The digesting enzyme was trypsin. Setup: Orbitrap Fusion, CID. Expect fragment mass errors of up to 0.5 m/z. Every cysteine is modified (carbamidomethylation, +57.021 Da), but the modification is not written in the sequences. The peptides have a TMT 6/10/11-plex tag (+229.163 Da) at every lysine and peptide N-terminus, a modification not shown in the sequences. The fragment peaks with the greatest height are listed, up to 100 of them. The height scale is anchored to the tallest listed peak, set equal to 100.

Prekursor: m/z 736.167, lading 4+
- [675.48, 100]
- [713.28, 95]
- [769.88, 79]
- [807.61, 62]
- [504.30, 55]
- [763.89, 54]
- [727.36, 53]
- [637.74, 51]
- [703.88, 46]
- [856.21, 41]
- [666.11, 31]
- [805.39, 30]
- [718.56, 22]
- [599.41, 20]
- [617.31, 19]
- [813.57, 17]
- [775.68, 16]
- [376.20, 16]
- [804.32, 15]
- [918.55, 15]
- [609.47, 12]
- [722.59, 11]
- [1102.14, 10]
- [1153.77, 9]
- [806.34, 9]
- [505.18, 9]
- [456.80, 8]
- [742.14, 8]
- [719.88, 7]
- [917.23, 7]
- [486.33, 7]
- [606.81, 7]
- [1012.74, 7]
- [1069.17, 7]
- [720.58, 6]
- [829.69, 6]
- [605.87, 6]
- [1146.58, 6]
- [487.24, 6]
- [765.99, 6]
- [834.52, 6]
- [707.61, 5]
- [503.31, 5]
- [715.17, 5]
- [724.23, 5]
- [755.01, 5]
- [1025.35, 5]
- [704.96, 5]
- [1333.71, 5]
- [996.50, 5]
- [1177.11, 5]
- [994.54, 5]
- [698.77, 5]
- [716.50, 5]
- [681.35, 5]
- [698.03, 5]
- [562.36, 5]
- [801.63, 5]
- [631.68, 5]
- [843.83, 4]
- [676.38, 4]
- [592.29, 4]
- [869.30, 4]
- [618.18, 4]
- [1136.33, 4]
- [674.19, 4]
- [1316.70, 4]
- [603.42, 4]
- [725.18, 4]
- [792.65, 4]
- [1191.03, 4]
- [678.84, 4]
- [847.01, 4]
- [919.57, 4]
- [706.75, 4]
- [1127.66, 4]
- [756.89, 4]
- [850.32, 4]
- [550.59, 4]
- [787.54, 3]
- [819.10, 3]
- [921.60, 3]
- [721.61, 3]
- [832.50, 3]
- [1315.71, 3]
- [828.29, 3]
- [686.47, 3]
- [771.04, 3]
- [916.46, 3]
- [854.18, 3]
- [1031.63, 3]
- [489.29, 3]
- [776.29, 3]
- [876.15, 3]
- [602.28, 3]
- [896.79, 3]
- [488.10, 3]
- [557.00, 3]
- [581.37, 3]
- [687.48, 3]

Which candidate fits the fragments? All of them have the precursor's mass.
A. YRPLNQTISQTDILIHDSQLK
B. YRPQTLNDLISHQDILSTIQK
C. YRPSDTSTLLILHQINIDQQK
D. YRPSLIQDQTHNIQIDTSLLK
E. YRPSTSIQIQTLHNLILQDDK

YRPQTLNDLISHQDILSTIQK, candidate B. For the b and y ions, the match counts are 13 for A, 27 for B, 12 for C, 13 for D and 14 for E.

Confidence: confident
Explained peaks: y1 376.20 | y2 504.30 | y2 isotope 505.18 | y3-H2O or b13+++ 599.41 | b8++ 609.47 | y3 617.31 | y3 isotope 618.18 | b14+++ or y9++ 637.74 | b9++ 666.11 | b15+++ 675.48 | b16+++ or b10-H2O++ 713.28 | y4 718.56 | b10++ 722.59 | b17+++ 742.14 | b18+++ 775.68 | y5 805.39 | b19+++ 813.57 | b20+++ 856.21 | y6 918.55 | y6 isotope 919.57 | y7 1031.63 | y8 1146.58